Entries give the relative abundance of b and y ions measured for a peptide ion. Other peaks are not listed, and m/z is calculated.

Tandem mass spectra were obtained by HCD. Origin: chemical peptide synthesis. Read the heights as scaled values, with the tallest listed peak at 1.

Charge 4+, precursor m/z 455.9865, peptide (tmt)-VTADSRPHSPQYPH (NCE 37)
156.077 0.87 "y1"
253.130 0.76 "y2"
321.156 0.48 "y5²⁺"
329.239 0.28 "b1"
364.672 0.03 "y6²⁺"
365.203 0.07 "b8³⁺"
394.214 0.05 "b9³⁺"
402.532 0.05 "y10³⁺"
416.193 0.16 "y3"
426.565 0.04 "b10³⁺"
430.245 0.13 "b6²⁺"
430.286 0.16 "b2"
469.251 0.04 "b11³⁺"
478.772 0.29 "b7²⁺"
501.323 0.13 "b3"
544.251 0.07 "y4"
547.301 0.46 "b8²⁺"
590.817 0.20 "b9²⁺"
603.294 0.01 "y10²⁺"
616.350 1.00 "b4"
639.344 0.02 "b10²⁺"
641.304 0.12 "y5"
703.382 0.13 "b5"
728.336 0.01 "y6"
784.905 0.02 "b12²⁺"
859.484 0.01 "b6"

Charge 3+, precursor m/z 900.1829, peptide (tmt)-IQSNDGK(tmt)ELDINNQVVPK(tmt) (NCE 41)
343.254 0.20 "b1"
376.276 0.26 "y1"
471.313 0.13 "b2"
473.328 1.00 "y2"
558.345 0.04 "b3"
572.397 0.13 "y3"
601.351 0.05 "b7²⁺"
665.872 0.10 "b8²⁺"
671.465 0.02 "y4"
672.388 0.04 "b4"
722.414 0.05 "b9²⁺"
779.927 0.39 "b10²⁺"
787.415 0.22 "b5"
836.470 0.03 "b11²⁺"
844.436 0.04 "b6"
893.491 0.07 "b12²⁺"
950.512 0.09 "b13²⁺"
1014.542 0.04 "b14²⁺"
1113.610 0.02 "b16²⁺"
1114.618 0.01 "y16²⁺"
1201.694 0.01 "b7"
1330.737 0.02 "b8"
1558.848 0.02 "b10"

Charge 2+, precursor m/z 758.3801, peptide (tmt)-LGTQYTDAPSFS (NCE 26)
253.118 0.08 "y2"
340.150 0.01 "y3"
437.203 0.35 "y4"
501.323 0.01 "b3"
508.240 0.03 "y5"
629.382 0.08 "b4"
792.445 0.09 "b5"
893.493 0.07 "b6"
1008.520 0.35 "b7"
1079.557 1.00 "b8"
1263.642 0.10 "b10"

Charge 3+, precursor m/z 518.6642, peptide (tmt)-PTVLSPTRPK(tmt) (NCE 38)
237.168 0.10 "y2²⁺"
376.276 0.45 "y1"
414.269 0.09 "y5²⁺"
428.271 0.13 "b2"
457.785 0.07 "y6²⁺"
473.328 1.00 "y2"
514.327 0.09 "y7²⁺"
527.339 0.48 "b3"
541.332 0.23 "b8²⁺"
563.861 0.11 "y8²⁺"
614.385 0.20 "y9²⁺"
640.423 0.42 "b4"
727.455 0.40 "b5"
827.530 0.19 "y5"
914.562 0.18 "y6"
1027.646 0.14 "y7"
1126.715 0.07 "y8"

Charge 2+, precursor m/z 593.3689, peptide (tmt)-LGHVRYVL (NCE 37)
132.102 0.02 "y1"
231.170 0.06 "y2"
318.705 0.05 "b4²⁺"
343.254 0.16 "b1"
396.756 0.55 "b5²⁺"
400.276 0.09 "b2"
478.287 0.21 "b6²⁺"
527.822 0.18 "b7²⁺"
537.335 1.00 "b3"
550.335 0.07 "y4"
636.403 0.12 "b4"
649.403 0.06 "y5"
786.462 0.06 "y6"
843.484 0.31 "y7"

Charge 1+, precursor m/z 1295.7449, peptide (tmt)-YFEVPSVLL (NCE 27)
393.234 0.07 "b1"
528.339 0.08 "y5"
540.302 0.08 "b2"
627.408 0.02 "y6"
669.345 0.54 "b3"
768.413 1.00 "b4"
865.466 0.02 "b5"
952.498 0.09 "b6"
1051.566 0.17 "b7"
1164.650 0.15 "b8"

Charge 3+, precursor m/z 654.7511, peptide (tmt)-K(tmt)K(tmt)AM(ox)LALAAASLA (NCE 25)
203.139 0.63 "y2"
290.171 0.19 "y3"
361.208 0.07 "y4"
673.943 0.07 "b6²⁺"
730.486 0.15 "b7²⁺"
766.004 0.26 "b8²⁺"
801.523 0.37 "b9²⁺"
837.041 0.59 "b10²⁺"
880.557 1.00 "b11²⁺"

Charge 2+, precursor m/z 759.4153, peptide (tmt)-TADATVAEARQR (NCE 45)
175.119 0.52 "y1"
303.178 0.26 "y2"
331.218 0.47 "b1"
402.255 0.25 "b2"
501.278 0.11 "y9²⁺"
517.282 1.00 "b3"
530.316 0.15 "y4"
588.319 0.28 "b4"
608.330 0.05 "b10²⁺"
659.358 0.07 "y5"
672.359 0.14 "b11²⁺"
689.367 0.54 "b5"
730.395 0.08 "y6"
788.435 0.31 "b6"
859.472 0.20 "b7"
988.515 0.13 "b8"
1001.549 0.10 "y9"
1059.552 0.08 "b9"

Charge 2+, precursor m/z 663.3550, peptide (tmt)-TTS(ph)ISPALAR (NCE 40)
175.119 0.77 "y1"
246.156 0.11 "y2"
331.218 0.22 "b1"
359.240 0.05 "y3"
432.266 0.09 "b2"
527.330 0.23 "y5"
614.362 1.00 "y6"
727.446 0.13 "y7"

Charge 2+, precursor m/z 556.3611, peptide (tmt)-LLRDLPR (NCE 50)
175.119 1.00 "y1"
272.172 0.37 "y2"
343.254 0.74 "b1"
364.237 0.26 "b4²⁺"
385.256 0.52 "y3"
456.338 0.31 "b2"
500.283 0.09 "y4"
612.439 0.10 "b3"
727.466 0.11 "b4"